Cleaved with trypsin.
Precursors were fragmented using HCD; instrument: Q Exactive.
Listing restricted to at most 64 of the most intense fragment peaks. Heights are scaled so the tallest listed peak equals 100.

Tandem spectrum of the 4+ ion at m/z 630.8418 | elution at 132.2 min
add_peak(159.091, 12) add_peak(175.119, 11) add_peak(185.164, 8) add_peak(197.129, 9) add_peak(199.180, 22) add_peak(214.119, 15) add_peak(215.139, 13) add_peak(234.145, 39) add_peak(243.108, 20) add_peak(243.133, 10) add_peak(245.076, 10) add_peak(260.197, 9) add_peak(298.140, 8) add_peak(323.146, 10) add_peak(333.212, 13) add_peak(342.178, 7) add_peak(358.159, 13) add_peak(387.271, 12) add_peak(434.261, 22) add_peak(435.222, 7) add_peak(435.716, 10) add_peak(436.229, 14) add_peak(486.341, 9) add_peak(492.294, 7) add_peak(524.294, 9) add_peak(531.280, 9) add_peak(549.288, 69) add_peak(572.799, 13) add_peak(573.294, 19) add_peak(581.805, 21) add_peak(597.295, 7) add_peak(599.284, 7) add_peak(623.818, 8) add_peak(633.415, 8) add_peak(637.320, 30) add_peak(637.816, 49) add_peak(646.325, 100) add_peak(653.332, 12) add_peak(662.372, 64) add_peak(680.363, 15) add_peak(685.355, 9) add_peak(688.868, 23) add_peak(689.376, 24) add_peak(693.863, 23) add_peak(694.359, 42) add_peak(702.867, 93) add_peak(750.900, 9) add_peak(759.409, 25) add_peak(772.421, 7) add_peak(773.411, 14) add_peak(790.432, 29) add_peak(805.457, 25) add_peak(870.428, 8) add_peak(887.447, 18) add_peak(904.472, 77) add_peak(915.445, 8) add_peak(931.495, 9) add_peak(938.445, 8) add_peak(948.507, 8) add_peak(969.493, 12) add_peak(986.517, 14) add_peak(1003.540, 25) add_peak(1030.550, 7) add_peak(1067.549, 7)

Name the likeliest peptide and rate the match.
QGHIKPTWVDELIVNQIDTVSK
Estimated confidence: 99%

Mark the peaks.
234.145 -> y2, 333.212 -> y3, 434.261 -> y4, 549.288 -> y5, 662.372 -> y6, 790.432 -> y7, 904.472 -> y8, 1003.540 -> y9, 323.146 -> b3, 436.229 -> b4, 948.507 -> b8, 524.294 -> b9++, 581.805 -> b10++, 646.325 -> b11++, 702.867 -> b12++, 759.409 -> b13++, 531.280 -> y5-H2O, 772.421 -> y7-H2O, 773.411 -> y7-NH3, 887.447 -> y8-NH3, 1030.550 -> b9-NH3, 572.799 -> b10-H2O++, 573.294 -> b10-NH3++, 637.320 -> b11-H2O++, 637.816 -> b11-NH3++, 693.863 -> b12-H2O++, 694.359 -> b12-NH3++, 750.900 -> b13-NH3++, 214.119 -> int(VN), 215.139 -> int(EL-CO), 243.108 -> int(NQ), 243.133 -> int(EL), 245.076 -> int(DE), 342.178 -> int(VNQ), 358.159 -> int(DEL), 599.284 -> int(PTWVD), 159.091 -> imm. W

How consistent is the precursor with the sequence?
From the calculated m/z, 630.8419, an error of -0.1 ppm follows.

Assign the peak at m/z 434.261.
Ion y4 is the peak at m/z 434.261: the last 4 residues (TVSK), charge 1+.